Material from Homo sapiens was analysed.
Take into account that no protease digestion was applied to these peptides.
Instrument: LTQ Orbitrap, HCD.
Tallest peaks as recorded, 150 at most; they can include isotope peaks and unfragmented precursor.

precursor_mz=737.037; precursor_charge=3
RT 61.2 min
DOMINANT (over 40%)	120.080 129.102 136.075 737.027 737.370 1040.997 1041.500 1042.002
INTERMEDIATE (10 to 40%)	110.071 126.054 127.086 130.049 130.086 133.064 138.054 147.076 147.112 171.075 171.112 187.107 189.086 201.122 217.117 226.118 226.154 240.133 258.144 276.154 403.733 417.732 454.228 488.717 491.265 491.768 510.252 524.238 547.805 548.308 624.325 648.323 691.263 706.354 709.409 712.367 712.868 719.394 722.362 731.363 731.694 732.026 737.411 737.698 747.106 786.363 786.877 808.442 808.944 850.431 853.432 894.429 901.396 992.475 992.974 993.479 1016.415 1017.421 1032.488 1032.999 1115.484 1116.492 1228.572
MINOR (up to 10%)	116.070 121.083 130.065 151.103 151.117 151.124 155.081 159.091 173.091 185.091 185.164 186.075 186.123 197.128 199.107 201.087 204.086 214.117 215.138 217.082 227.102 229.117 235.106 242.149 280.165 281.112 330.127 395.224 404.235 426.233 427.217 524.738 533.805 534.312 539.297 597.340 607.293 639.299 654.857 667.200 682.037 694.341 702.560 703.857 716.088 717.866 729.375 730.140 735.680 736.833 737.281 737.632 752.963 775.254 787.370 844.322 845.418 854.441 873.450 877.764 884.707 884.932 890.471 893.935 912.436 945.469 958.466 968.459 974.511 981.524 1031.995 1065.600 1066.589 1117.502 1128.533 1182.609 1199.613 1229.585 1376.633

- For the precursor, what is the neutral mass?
  It comes to 2208.089 Da, via (m/z − 1.00728) × 3.

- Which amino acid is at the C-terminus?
  It is lysine (K).

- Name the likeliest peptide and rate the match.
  {"KPSERHVFIVDDFESFEK": "high"}

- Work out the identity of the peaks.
  Imm-H 110.071; Imm-F 120.080; Imm-F isotope 121.083; y1-H2O 129.102; y1-NH3 130.086; y1 147.112; b2 226.154; y2-H2O 258.144; y2 276.154; internal VDD 330.127; b7 2+ 417.732; b8 2+ 491.265; b8 2+ isotope 491.768; y4 510.252; b9-NH3 2+ 539.297; b9 2+ 547.805; b9 2+ isotope 548.308; b10 2+ 597.340; internal PSERH 607.293; y5 639.299; b11 2+ 654.857; b12-NH3 2+ 703.857; b12 2+ 712.367; b12 2+ isotope 712.868; precursor-NH3 3+ 731.363; precursor-NH3 3+ isotope 731.694; precursor-NH3 3+ 2nd isotope 732.026; y6 786.363; y6 isotope 787.370; b15-H2O 2+ 884.932; b15 2+ 893.935; b15 2+ isotope 894.429; y7 901.396; b16-H2O 2+ 958.466; b8 981.524; y16 2+ 992.475; y16 2+ isotope 992.974; y16 2+ 2nd isotope 993.479; y8 1016.415; y8 isotope 1017.421; b17 2+ 1031.995; y17-NH3 2+ 1032.488; y17 2+ 1040.997; y17 2+ isotope 1041.500; y17 2+ 2nd isotope 1042.002; y9 1115.484; y9 isotope 1116.492; y9 2nd isotope 1117.502; y10 1228.572; y10 isotope 1229.585